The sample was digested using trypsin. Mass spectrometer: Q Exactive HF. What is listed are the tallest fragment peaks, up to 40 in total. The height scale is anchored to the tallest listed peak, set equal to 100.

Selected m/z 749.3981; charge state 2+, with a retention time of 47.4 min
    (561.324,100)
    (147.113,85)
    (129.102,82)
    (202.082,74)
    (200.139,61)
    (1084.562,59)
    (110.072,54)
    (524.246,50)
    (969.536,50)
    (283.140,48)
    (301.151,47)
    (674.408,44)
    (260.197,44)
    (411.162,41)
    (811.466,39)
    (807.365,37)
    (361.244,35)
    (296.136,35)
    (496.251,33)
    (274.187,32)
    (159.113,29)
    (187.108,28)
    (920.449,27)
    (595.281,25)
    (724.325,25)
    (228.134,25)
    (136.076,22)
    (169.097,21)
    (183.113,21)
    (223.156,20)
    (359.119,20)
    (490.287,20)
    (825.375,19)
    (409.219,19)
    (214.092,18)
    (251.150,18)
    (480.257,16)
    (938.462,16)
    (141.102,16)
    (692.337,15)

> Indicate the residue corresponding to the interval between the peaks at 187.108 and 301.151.
The gap comes to 114.043. The residue that fits is asparagine (N), residue mass 114.043.

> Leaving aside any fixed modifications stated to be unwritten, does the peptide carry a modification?
Nope.

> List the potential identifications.
1. VSNIDGTHIAETLK (firm, 99%)

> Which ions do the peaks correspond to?
110.07,imm(H)
129.10,y1-H2O
147.11,y1
159.11,a2
169.10,b2-H2O
187.11,b2
200.14,internal NI-CO
202.08,internal SN
223.16,internal HI-CO
228.13,internal NI
251.15,internal HI
260.20,y2
283.14,b3-H2O
296.14,internal GTH
301.15,b3
361.24,y3
409.22,internal GTHI
411.16,internal DGTH
490.29,y4
561.32,y5
674.41,y6
807.37,b8-NH3
811.47,y7
920.45,b9-NH3
969.54,y9
1084.56,y10